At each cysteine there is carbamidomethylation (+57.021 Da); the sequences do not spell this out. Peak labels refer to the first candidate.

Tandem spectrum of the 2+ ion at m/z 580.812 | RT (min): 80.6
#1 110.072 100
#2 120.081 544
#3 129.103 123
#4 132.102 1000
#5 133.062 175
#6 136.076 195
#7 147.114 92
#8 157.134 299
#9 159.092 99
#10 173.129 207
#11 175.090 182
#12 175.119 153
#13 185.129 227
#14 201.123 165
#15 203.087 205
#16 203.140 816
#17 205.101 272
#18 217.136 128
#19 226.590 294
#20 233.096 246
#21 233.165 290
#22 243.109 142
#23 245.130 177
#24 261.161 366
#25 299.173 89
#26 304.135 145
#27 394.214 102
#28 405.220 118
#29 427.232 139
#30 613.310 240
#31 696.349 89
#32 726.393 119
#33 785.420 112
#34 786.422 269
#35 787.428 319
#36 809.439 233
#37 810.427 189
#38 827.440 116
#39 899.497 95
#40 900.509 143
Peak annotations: 132.102 (y1) | 157.134 (a2) | 159.092 (imm(W)) | 185.129 (b2) | 203.140 (y2) | 299.173 (b3) | 304.135 (int(TMA)) | 427.232 (b4) | 613.310 (b5) | 726.393 (b6) | 809.439 (b7-H2O) | 827.440 (b7)
Match: LANQWLTMAL
Confidence: almost certain
Modifications: none
Formula: C53H85N13O14S
Monoisotopic mass: 1159.6060 Da
Matched intensity: 39%
Backbone bonds with an ion: 8 of 9
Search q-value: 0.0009
Organism: Arabidopsis thaliana
Order taken from the database: L1-A2

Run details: This one is from Arabidopsis thaliana. The sample: strain: Col-0; genotype: wild type; treatment: 15N metabolic labelling. Peptides were generated by digestion with trypsin. Acquisition: HCD on Orbitrap Exploris 240.